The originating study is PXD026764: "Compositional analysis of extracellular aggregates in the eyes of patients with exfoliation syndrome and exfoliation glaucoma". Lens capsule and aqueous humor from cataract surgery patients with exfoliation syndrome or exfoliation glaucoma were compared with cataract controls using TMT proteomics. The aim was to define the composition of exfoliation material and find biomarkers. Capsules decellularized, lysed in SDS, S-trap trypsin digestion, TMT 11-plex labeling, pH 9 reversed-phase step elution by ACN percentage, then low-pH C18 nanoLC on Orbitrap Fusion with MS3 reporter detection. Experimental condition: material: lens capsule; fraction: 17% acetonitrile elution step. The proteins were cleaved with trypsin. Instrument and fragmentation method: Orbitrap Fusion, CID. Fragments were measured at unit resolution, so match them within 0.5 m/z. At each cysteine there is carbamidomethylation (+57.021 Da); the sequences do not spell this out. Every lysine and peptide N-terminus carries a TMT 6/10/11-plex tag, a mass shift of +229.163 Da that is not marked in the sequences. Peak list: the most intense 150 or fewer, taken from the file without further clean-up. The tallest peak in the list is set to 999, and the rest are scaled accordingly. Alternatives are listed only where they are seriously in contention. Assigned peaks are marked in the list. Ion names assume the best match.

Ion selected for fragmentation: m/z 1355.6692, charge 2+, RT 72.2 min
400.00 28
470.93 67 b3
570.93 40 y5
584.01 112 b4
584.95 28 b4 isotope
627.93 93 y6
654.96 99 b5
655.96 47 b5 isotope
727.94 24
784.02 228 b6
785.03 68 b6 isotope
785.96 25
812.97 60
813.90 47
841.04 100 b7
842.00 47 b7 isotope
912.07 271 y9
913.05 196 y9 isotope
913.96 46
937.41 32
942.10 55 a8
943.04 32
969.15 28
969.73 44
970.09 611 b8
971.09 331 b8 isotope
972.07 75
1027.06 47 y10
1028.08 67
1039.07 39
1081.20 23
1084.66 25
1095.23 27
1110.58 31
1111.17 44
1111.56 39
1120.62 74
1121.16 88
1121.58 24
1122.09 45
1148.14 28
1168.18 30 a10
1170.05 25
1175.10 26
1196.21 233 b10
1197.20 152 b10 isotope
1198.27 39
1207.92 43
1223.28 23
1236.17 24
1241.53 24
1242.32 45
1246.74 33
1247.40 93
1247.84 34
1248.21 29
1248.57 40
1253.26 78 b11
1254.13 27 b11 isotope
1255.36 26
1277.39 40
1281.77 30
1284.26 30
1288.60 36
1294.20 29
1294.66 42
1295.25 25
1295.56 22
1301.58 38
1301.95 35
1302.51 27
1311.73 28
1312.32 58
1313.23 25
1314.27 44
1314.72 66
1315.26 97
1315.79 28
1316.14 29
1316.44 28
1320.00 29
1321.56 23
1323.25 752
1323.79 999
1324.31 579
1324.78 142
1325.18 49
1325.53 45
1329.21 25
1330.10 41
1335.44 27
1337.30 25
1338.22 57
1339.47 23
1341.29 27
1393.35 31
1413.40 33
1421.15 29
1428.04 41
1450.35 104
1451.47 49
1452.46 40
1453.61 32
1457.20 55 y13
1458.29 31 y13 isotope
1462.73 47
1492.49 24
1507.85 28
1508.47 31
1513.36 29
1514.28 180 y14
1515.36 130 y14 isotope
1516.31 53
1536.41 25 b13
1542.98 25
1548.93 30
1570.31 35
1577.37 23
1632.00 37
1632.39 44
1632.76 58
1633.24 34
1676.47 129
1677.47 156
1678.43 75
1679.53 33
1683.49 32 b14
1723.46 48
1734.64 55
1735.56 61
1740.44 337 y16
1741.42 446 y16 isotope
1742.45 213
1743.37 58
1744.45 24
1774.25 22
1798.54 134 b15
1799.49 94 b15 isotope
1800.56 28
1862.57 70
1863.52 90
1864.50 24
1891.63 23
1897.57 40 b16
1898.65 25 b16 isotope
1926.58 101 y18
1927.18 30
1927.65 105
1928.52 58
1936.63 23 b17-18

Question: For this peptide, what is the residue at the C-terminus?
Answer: The residue is arginine (R).

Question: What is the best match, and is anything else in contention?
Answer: VAALAEGEPEGPWM[Oxidation]DVGQGPGLER
Match confidence: 98%

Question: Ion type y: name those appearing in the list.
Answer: y5, y6, y9, y10, y13, y14, y16 and y18.

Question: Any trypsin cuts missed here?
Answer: Missed sites: 0.

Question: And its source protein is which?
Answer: Serine protease 56 (PRSS56, P0CW18), residues 564 to 587.